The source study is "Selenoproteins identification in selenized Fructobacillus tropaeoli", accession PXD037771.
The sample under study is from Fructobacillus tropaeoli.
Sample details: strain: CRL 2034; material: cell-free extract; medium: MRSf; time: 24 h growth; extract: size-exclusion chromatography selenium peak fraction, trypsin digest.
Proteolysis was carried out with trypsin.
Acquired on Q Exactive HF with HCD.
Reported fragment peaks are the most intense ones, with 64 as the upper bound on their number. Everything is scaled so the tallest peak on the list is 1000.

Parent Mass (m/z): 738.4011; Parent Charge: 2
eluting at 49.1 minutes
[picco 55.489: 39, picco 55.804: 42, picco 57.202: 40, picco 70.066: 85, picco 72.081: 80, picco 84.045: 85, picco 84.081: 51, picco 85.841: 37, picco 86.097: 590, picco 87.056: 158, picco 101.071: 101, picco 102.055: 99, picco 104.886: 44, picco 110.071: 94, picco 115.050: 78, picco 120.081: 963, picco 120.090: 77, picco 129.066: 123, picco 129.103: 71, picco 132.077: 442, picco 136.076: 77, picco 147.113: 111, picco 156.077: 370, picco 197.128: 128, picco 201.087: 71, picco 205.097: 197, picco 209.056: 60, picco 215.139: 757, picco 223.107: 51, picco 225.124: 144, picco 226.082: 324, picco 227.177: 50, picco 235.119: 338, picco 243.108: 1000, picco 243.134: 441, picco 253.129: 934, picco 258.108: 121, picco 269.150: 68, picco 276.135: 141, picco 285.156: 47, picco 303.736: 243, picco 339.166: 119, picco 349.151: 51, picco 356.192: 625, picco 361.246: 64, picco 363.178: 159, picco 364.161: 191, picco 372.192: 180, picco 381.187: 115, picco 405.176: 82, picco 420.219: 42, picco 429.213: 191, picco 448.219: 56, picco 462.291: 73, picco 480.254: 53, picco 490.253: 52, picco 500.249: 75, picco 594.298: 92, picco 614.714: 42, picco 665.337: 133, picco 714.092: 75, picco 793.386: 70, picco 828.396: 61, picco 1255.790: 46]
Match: NQLLTISEDTTIK - confident
Modified residues: none
Elemental formula: C63H110N16O24
Monoisotopic mass: 1474.7879 Da
Bond coverage: 6 of 12
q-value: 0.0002
Observed mass: 1474.788 Da
Peak assignments: 243.108 -> b2 | 356.192 -> b3 | 86.097 -> imm. L/I | 226.082 -> b2-NH3 | 87.056 -> a1 | 339.166 -> b3-NH3 | 147.113 -> y1 | 101.071 -> imm. Q | 102.055 -> imm. E | 84.045 -> imm. E-H2O | 462.291 -> y4 | 129.103 -> y1-H2O | 793.386 -> y7 | 361.246 -> y3 | 84.081 -> imm. K-NH3